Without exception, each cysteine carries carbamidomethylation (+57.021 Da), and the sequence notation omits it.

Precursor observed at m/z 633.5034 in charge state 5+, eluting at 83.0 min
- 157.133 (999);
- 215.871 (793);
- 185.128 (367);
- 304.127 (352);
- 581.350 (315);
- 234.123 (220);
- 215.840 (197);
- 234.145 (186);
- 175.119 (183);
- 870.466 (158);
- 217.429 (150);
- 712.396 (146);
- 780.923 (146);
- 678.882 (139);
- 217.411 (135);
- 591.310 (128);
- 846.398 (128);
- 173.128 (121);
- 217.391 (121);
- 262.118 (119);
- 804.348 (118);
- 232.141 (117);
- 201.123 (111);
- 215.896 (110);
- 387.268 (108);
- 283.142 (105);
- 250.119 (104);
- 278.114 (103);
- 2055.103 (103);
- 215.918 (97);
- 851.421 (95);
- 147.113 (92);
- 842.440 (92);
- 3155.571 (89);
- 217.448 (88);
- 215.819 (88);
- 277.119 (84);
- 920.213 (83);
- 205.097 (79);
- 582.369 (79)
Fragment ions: 157.133 -> a2+, 175.119 -> y1+, 185.128 -> b2+, 387.268 -> y3+, 581.350 -> y5+, 712.396 -> y6+, 870.466 -> y8+
Rank 1: AISPDKDNFYFEVKDDFDFGTMGHVIR (prob. 60%)
Observed mass: 3162.481 Da

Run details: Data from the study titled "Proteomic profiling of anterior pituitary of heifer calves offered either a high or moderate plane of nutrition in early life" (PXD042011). The biological material was derived from Bos taurus. Sample conditions: material: anterior pituitary; time: 21 weeks of age. Protein digestion was performed with trypsin. Recorded with HCD fragmentation (instrument: Q Exactive HF).